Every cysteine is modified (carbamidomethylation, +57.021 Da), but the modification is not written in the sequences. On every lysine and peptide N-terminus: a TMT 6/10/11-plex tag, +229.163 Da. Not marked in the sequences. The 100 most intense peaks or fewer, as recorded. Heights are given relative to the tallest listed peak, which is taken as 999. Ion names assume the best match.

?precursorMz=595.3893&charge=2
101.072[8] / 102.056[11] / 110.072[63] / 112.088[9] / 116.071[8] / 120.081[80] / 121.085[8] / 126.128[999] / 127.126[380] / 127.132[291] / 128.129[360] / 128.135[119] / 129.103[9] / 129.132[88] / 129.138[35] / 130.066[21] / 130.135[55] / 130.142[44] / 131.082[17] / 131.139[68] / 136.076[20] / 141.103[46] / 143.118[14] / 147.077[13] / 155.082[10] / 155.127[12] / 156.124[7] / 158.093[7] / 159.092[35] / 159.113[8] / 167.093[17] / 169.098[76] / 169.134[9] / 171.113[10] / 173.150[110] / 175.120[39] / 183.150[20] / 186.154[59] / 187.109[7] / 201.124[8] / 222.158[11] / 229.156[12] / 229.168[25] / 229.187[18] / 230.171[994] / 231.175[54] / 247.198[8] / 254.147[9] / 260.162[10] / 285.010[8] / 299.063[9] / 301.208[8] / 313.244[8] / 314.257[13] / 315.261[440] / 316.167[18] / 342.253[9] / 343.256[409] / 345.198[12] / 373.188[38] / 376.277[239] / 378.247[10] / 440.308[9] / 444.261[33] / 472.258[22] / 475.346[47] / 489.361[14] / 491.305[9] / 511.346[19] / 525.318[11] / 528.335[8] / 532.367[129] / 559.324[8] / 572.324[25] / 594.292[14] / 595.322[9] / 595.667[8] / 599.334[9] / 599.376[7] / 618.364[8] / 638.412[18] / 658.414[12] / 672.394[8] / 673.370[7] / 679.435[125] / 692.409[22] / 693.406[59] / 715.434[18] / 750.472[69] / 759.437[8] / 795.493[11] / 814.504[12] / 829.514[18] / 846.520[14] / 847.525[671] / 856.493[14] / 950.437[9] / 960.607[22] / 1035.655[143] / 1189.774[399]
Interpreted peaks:
mz,ion
376.277,y(1) +K
475.346,y(2) +V
532.367,y(3) +G
679.435,y(4) +F
750.472,y(5) +A
847.525,y(6) +P
343.256,b(1) +I
440.308,b(2) +P
511.346,b(3) +A
658.414,b(4) +F
715.434,b(5) +G
814.504,b(6) +V
315.261,a(1)
1189.774,precursor
141.103,internal PA-CO
169.098,internal PA
316.167,internal PAF
373.188,internal PAFG
472.258,internal PAFGV
120.081,Imm-F
230.171,whole tag
126.128,reporter ion
127.126,reporter ion
127.132,reporter ion
128.129,reporter ion
128.135,reporter ion
129.132,reporter ion
129.138,reporter ion
130.135,reporter ion
130.142,reporter ion
131.139,reporter ion
121.085,Imm-F 13C
231.175,whole tag 13C
Call: IPAFGVK - 99%
PTMs: only the fixed ones | Elemental formula: C52[13C]8H98N10[15N]2O12 | Precursor error: +0.4 ppm | Protein match: Cytochrome c oxidase subunit 2 (ctaC, Q0KES8) | Protein positions: 208-214 | Termini: one end was not made by the enzyme

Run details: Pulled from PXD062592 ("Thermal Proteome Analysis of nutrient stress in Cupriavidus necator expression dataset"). The sample material stems from Cupriavidus necator H16. The protease used was trypsin. Data were collected on Q Exactive. These are deconvoluted peaks, so an ion of higher charge, the precursor included, can appear at its 1+ m/z.